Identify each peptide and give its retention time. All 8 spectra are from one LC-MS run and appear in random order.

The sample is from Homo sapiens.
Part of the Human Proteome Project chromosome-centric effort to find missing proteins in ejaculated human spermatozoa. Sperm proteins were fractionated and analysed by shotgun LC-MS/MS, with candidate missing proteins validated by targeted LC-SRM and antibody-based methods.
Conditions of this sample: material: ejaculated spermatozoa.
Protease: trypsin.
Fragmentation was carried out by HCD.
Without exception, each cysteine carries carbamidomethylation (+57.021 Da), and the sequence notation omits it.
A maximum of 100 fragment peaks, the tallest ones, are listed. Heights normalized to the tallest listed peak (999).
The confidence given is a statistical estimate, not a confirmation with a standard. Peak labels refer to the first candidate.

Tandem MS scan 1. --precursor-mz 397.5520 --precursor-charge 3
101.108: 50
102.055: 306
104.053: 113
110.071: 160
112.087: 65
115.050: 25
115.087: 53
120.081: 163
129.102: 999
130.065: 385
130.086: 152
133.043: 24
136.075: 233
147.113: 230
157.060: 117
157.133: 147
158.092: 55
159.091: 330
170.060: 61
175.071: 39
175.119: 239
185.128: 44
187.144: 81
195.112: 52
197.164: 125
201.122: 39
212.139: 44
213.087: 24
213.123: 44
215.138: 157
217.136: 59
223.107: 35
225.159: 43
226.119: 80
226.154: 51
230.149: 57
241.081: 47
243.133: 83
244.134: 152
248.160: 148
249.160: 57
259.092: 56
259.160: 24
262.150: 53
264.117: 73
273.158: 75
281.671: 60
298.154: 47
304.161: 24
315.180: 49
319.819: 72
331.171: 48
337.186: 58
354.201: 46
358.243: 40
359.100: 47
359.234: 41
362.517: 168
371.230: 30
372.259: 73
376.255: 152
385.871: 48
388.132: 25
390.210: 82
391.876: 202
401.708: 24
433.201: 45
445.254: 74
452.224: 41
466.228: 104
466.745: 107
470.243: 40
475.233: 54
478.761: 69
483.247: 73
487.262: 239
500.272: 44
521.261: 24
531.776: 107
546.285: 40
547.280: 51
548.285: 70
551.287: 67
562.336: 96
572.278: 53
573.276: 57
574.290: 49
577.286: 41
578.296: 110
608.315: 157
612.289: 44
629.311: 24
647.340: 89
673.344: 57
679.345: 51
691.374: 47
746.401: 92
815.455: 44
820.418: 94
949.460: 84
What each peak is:
147.113 y1+ +K
248.160 y2+ +T
376.255 y3+ +K
562.336 y4+ +W
281.671 y4++
691.374 y5+ +E
820.418 y6+ +E
949.460 y7+ +E
475.233 y7++
531.776 y8++ +I
371.230 b3+ +KIE
500.272 b4+ +E
629.311 b5+ +E
129.102 y1-H2O+
130.086 y1-NH3+
230.149 y2-H2O+
358.243 y3-H2O+
273.158 y4-NH3++
337.186 y5-H2O++
401.708 y6-H2O++
466.228 y7-H2O++
225.159 b2-NH3+
354.201 b3-NH3+
483.247 b4-NH3+
612.289 b5-NH3+
101.108 a1+
391.876 precursor-NH3+++
388.132 internal-EEE
102.055 imm(E)
159.091 imm(W)
Candidates, best first:
1. KIEEEWKTK (99%)
Recorded at 13.6 min

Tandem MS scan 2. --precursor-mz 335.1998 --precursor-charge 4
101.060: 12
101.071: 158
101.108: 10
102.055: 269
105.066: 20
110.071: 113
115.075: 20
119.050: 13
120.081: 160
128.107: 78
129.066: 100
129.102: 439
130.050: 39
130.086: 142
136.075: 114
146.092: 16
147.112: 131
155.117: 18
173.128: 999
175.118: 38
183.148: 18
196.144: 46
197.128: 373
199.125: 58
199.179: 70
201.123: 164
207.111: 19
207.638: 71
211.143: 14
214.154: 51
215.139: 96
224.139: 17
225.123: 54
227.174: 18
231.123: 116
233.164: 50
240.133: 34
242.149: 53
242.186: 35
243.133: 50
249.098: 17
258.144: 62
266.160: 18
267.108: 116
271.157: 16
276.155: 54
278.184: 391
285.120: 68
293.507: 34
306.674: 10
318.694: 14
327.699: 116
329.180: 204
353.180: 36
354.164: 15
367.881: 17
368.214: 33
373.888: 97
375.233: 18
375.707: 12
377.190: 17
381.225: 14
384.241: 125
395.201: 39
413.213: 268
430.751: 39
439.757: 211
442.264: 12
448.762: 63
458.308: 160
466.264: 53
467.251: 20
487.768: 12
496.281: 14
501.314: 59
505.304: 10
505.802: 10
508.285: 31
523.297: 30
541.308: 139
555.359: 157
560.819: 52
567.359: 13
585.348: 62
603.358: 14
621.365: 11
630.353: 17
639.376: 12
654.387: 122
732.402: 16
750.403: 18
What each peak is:
147.112 y1+ +K
276.155 y2+ +E
413.213 y3+ +H
207.111 y3++
541.308 y4+ +K
271.157 y4++
654.387 y5+ +L
327.699 y5++
384.241 y6++ +L
448.762 y7++ +E
505.304 y8++ +I
201.123 b2+ +SI
329.180 b3+ +Q
442.264 b4+ +I
129.102 y1-H2O+
130.086 y1-NH3+
258.144 y2-H2O+
395.201 y3-H2O+
523.297 y4-H2O+
318.694 y5-H2O++
375.233 y6-H2O++
439.757 y7-H2O++
560.819 y9-NH3++
173.128 a2+
199.179 internal-LL-CO
214.154 internal-IQ-CO
215.139 internal-IE-CO
225.123 internal-IE-H2O
227.174 internal-LL
242.149 internal-IQ
242.186 internal-LK
243.133 internal-IE
249.098 internal-HE-H2O
266.160 internal-KH
267.108 internal-HE
508.285 internal-LKHE
101.071 imm(Q)
101.108 imm(K)
102.055 imm(E)
110.071 imm(H)
505.802 y8++ 13C
Candidates, best first:
1. SIQIELLKHEK (99%)
Recorded at 38.7 min

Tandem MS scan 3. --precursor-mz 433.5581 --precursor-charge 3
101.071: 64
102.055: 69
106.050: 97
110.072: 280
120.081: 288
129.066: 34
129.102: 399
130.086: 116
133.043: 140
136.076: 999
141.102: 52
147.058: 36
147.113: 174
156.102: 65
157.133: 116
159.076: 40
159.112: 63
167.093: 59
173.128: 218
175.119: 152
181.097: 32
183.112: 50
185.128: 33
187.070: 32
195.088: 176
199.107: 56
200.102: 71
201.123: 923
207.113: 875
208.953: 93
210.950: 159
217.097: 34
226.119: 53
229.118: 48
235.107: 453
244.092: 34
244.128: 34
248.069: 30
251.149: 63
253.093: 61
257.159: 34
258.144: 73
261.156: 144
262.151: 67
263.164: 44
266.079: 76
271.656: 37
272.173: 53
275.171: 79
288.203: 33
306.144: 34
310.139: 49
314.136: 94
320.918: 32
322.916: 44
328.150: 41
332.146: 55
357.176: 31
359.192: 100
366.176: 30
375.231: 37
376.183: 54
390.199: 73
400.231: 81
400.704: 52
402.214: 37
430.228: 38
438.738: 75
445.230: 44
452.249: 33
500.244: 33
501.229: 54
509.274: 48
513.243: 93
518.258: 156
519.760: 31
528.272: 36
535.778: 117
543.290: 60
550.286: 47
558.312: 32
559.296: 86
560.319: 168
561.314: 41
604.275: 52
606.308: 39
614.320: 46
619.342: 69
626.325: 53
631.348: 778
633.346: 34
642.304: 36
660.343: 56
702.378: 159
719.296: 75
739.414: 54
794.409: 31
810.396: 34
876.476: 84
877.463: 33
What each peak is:
147.113 y1+ +K
261.156 y2+ +N
376.183 y3+ +N[Deamidated]
513.243 y4+ +H
626.325 y5+ +I
739.414 y6+ +L
876.476 y7+ +H
438.738 y7++
535.778 y9++ +GH
229.118 b2+ +DI
519.760 b9++
129.102 y1-H2O+
130.086 y1-NH3+
244.128 y2-NH3+
430.228 y7-NH3++
201.123 a2+
258.144 a3+
332.146 internal-GHH
366.176 internal-IHN[Deamidated]
445.230 internal-IGHH
110.072 imm(H)
Candidates, best first:
1. DIGHHLIHN[Deamidated]NK (99%)
Recorded at 12.4 min

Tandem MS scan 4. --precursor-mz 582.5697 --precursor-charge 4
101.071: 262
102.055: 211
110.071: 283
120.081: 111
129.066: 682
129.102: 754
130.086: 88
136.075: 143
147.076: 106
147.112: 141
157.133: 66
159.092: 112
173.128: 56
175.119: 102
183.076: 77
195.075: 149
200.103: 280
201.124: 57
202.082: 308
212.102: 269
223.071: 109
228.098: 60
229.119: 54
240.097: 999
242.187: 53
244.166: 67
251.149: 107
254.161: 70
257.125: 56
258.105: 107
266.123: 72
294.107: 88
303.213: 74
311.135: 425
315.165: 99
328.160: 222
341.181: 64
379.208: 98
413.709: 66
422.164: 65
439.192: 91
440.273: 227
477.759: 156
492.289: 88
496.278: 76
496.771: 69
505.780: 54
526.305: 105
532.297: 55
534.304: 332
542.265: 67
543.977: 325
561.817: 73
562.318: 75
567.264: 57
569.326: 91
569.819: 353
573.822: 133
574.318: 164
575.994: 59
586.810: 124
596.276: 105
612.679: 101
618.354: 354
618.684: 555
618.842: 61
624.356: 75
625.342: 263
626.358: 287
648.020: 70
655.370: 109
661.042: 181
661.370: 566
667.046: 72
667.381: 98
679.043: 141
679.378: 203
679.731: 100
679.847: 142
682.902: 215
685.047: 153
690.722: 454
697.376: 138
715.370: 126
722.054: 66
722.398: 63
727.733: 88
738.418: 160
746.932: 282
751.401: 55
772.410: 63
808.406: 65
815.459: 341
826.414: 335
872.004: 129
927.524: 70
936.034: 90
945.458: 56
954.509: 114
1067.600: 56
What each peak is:
147.112 y1+ +K
303.213 y2+ +R
440.273 y3+ +H
697.376 y5+ +QE
826.414 y6+ +E
413.709 y6++
954.509 y7+ +K
477.759 y7++
1067.600 y8+ +L
534.304 y8++
569.819 y9++ +A
626.358 y10++ +L
682.902 y11++ +L
746.932 y12++ +Q
815.459 y13++ +H
543.977 y13+++
872.004 y14++ +L
936.034 y15++ +Q
624.356 y15+++
667.046 y16+++ +Q
690.722 y17+++ +A
258.105 b2+ +EQ
129.102 y1-H2O+
130.086 y1-NH3+
808.406 y6-H2O+
738.418 y12-NH3++
927.524 y15-NH3++
240.097 b2-H2O+
311.135 b3-H2O+
439.192 b4-H2O+
945.458 b8-H2O+
586.810 b10-NH3++
102.055 a1+
200.103 internal-QA
242.187 internal-LK
251.149 internal-LH
257.125 internal-QQ
266.123 internal-HQ
328.160 internal-QAQ
379.208 internal-QLH
492.289 internal-LHQL
101.071 imm(Q)
110.071 imm(H)
667.381 y16+++ 13C
Candidates, best first:
1. EQAQQLHQLLALKEQEHRK (99%)
Recorded at 34.7 min

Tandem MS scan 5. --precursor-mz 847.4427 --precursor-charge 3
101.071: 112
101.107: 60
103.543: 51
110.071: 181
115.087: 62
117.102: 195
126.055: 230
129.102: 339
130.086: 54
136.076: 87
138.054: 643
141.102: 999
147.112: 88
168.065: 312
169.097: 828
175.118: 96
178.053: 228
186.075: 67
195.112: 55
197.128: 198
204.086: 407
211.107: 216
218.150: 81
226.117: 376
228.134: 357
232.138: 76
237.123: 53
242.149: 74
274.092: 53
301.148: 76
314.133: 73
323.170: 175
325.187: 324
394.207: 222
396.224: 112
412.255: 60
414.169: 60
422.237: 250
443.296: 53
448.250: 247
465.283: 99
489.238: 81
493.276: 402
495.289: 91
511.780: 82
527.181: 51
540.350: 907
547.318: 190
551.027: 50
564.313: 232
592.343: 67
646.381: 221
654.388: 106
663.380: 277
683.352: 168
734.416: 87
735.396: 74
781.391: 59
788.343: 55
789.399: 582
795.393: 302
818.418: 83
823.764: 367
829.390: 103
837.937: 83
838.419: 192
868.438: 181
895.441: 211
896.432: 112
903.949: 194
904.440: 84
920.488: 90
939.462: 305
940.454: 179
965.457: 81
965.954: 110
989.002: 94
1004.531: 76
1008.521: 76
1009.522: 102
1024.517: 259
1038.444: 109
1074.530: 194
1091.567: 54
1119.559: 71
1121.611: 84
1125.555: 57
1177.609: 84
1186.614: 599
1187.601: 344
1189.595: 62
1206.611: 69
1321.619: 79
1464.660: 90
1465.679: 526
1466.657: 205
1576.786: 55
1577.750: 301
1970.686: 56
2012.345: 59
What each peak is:
147.112 y1+ +K
218.150 y2+ +A
443.296 y4+ +PK
540.350 y5+ +P
654.388 y6+ +N
920.488 y8+ +HE
1177.609 y11+ +GSI
683.352 y13++ +TS
789.399 y15++ +PN[Deamidated]
868.438 y17++ +GT
903.949 y18++ +A
939.462 y19++ +A
989.002 y20++ +V
1024.517 y21++ +A
1186.614 y24++ +PQV
823.764 y25+++ +P
169.097 b2+ +AP
394.207 b4+ +PQ
493.276 b5+ +V
564.313 b6+ +A
663.380 b7+ +V
734.416 b8+ +A
129.102 y1-H2O+
130.086 y1-NH3+
895.441 y18-NH3++
141.102 a2+
465.283 a5+
242.149 internal-AVA
301.148 internal-AAGT
314.133 internal-TPN[Deamidated]
323.170 internal-PPQ
325.187 internal-PQV
396.224 internal-PQVA
422.237 internal-PPQV
495.289 internal-PQVAV
592.343 internal-PPQVAV
101.071 imm(Q)
101.107 imm(K)
110.071 imm(H)
Candidates, best first:
1. APPQVAVAAGTPN[Deamidated]TSGSIHENPPKAK (99%)
Recorded at 33.2 min

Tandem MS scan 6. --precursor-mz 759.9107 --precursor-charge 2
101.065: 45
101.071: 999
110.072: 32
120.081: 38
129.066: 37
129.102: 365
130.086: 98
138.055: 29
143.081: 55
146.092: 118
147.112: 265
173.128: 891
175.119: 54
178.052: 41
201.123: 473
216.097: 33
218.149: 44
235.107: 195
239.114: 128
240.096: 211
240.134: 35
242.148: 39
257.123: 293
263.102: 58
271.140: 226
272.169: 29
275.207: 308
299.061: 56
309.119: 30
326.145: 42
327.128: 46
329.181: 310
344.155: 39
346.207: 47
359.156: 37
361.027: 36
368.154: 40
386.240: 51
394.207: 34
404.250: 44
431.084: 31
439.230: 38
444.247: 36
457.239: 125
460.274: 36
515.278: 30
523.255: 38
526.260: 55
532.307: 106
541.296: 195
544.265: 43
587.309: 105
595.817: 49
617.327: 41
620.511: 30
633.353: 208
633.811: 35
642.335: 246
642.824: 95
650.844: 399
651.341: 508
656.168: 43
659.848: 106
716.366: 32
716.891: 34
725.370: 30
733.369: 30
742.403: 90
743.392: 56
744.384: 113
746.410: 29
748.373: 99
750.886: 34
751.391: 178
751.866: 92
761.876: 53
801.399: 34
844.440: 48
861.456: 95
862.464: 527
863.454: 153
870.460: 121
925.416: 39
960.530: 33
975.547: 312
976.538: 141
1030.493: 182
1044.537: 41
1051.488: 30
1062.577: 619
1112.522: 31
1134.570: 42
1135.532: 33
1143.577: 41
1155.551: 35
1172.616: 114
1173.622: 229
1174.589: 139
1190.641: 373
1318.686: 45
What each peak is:
147.112 y1+ +K
275.207 y2+ +K
404.250 y3+ +E
532.307 y4+ +Q
633.353 y5+ +T
862.464 y7+ +TQ
975.547 y8+ +L
1062.577 y9+ +S
1190.641 y10+ +Q
595.817 y10++
1318.686 y11+ +Q
659.848 y11++
201.123 b2+ +SL
329.181 b3+ +Q
457.239 b4+ +Q
544.265 b5+ +S
129.102 y1-H2O+
130.086 y1-NH3+
386.240 y3-H2O+
515.278 y4-NH3+
744.384 y6-NH3+
844.440 y7-H2O+
1172.616 y10-H2O+
587.309 y10-NH3++
650.844 y11-H2O++
651.341 y11-NH3++
439.230 b4-H2O+
526.260 b5-H2O+
173.128 a2+
751.391 precursor-NH3++
216.097 internal-QS
242.148 internal-LQ
257.123 internal-QQ
326.145 internal-QQS-H2O
344.155 internal-QQS
359.156 internal-TQE
444.247 internal-LTQT
101.071 imm(Q)
Candidates, best first:
1. SLQQSLTQTQEKK (99%)
Recorded at 19.7 min

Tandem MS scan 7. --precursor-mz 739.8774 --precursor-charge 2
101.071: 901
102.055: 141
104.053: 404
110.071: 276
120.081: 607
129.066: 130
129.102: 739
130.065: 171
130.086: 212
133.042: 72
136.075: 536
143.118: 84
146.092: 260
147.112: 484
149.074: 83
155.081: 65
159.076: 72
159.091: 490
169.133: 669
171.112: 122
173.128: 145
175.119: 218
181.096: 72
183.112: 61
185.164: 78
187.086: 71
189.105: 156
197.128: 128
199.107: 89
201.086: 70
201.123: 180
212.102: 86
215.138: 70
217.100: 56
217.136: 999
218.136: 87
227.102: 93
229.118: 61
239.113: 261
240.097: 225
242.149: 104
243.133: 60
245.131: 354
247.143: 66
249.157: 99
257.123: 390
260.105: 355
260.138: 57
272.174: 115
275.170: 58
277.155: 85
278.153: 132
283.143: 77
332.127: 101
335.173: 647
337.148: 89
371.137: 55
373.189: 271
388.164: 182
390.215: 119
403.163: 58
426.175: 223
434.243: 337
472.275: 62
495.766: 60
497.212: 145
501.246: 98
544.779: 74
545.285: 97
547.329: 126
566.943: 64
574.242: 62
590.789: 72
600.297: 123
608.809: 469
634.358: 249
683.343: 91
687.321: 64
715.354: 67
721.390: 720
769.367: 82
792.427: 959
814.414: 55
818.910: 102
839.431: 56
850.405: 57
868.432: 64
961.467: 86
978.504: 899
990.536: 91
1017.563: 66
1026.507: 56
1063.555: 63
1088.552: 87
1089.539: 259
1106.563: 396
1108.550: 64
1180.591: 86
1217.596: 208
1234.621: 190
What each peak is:
147.112 y1+ +K
278.153 y2+ +M
335.173 y3+ +G
434.243 y4+ +V
547.329 y5+ +L
634.358 y6+ +S
721.390 y7+ +S
792.427 y8+ +A
978.504 y9+ +W
1106.563 y10+ +Q
1234.621 y11+ +Q
245.131 b2+ +IM
373.189 b3+ +Q
501.246 b4+ +Q
687.321 b5+ +W
129.102 y1-H2O+
130.086 y1-NH3+
1088.552 y10-H2O+
1089.539 y10-NH3+
544.779 y10-H2O++
1217.596 y11-NH3+
608.809 y11-H2O++
217.136 a2+
159.076 internal-AS
173.128 internal-SL-CO
183.112 internal-SL-H2O
201.123 internal-SL
257.123 internal-QQ
260.105 internal-MQ
388.164 internal-MQQ
574.242 internal-MQQW
101.071 imm(Q)
104.053 imm(M)
159.091 imm(W)
545.285 y10-H2O++ 13C
Candidates, best first:
1. IMQQWASSLVGMK (99%)
Recorded at 60.2 min

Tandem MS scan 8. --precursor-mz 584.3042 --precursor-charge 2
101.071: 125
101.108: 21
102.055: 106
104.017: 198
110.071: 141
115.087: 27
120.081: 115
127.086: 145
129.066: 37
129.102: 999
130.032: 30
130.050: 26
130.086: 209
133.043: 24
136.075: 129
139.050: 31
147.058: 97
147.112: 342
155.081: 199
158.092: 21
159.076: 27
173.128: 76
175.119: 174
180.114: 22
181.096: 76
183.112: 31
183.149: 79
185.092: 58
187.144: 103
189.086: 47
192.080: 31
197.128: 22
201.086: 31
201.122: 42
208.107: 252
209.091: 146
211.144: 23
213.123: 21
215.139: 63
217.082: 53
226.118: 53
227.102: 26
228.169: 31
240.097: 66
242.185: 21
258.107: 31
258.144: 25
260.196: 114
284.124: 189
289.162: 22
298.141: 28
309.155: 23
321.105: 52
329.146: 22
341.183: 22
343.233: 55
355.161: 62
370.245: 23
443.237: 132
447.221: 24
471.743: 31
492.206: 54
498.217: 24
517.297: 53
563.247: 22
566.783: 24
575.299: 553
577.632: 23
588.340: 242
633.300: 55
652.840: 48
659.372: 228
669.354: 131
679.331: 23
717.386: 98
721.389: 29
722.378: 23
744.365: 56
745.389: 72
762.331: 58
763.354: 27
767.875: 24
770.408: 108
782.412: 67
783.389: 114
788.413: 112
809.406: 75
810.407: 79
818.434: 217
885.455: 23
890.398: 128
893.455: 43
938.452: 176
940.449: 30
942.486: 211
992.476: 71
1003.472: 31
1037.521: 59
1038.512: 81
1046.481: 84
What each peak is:
147.112 y1+ +K
260.196 y2+ +L
517.297 y4+ +EQ
659.372 y6+ +AA
788.413 y7+ +E
443.237 y8++ +P
942.486 y9+ +G
471.743 y9++
226.118 b2+ +QP
129.102 y1-H2O+
130.086 y1-NH3+
242.185 y2-H2O+
370.245 y3-H2O+
770.408 y7-H2O+
208.107 b2-H2O+
209.091 b2-NH3+
492.206 b5-NH3+
563.247 b6-NH3+
633.300 b7-H2O+
890.398 b9-H2O+
1003.472 b10-H2O+
101.071 a1+
575.299 precursor-H2O++
284.124 internal-GPE
298.141 internal-PEA
329.146 internal-AEQ
355.161 internal-GPEA
498.217 internal-PEAAE
101.108 imm(K)
102.055 imm(E)
Candidates, best first:
1. QPGPEAAEQLK (99%)
Recorded at 23.0 min